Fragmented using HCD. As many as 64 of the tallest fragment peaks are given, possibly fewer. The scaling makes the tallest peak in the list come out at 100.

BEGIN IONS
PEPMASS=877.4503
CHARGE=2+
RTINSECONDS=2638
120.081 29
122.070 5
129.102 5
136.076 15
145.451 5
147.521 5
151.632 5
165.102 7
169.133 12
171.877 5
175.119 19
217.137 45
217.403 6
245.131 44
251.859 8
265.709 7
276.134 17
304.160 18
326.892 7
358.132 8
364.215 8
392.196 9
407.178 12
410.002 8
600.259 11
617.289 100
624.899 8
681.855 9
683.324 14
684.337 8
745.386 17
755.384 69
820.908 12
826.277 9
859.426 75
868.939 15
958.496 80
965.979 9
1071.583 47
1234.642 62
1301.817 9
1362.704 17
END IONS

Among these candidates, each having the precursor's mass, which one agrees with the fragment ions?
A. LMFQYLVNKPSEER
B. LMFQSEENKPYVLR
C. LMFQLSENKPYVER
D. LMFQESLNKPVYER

LMFQYLVNKPSEER, option A. Matches among the b and y ions: 15 for A, 8 for B, 9 for C and 9 for D.

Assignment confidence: 99%
Assignments: 617.29 [y5]; 958.50 [y8]; 859.43 [y7]; 755.38 [y12 2+]; 1234.64 [b10]; 1071.58 [y9]; 217.14 [a2]; 245.13 [b2]; 120.08 [immonium F]; 175.12 [y1]; 304.16 [y2]; 745.39 [y6]; 1362.70 [y11]; 276.13 [internal FQ]; 136.08 [immonium Y]; 868.94 [precursor-NH3 2+]; 683.32 [b5]; 820.91 [y13 2+]; 407.18 [internal MFQ]; 600.26 [y5-NH3]; 681.86 [y11 2+]; 392.20 [b3]